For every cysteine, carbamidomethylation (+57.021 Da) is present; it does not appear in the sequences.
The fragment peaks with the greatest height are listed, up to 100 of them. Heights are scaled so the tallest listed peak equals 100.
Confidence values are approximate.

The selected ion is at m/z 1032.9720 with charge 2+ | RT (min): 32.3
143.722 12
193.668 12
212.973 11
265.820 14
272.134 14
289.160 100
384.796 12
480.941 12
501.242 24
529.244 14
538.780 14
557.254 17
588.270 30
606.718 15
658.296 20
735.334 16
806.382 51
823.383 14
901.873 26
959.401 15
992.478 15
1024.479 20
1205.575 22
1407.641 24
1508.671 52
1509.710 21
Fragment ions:
289.160 → y2 +NR
501.242 → y4 +PD
588.270 → y5 +S
735.334 → y6 +F
806.382 → y7 +A
992.478 → y9 +SV
1205.575 → y11 +VN
1407.641 → y13 +SD
1508.671 → y14 +T
823.383 → y15^2+ +H
557.254 → b5
658.296 → b6 +T
272.134 → y2-NH3
1024.479 → precursor-NH3^2+
Suggested sequence: SFQGHTSDVNSVAFSPDNR
Confidence: 99%
PTMs: none
Formula: C87H129N27O32
Theoretical neutral mass: 2063.9297 Da
Backbone bonds with an ion: 10 of 18
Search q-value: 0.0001
From protein: Guanine nucleotide-binding protein (TGGT1_216880, A0A125YYR8)
Protein positions: 105-123
Order not shown by the fragments: S1-G4, S7-D8, V9-N10, S11-V12, P16-D17, N18-R19

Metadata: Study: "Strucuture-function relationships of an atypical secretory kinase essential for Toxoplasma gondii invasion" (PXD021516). The sample comes from Toxoplasma gondii GT1. Digestion protease: trypsin. Acquisition instrument: Q Exactive Plus.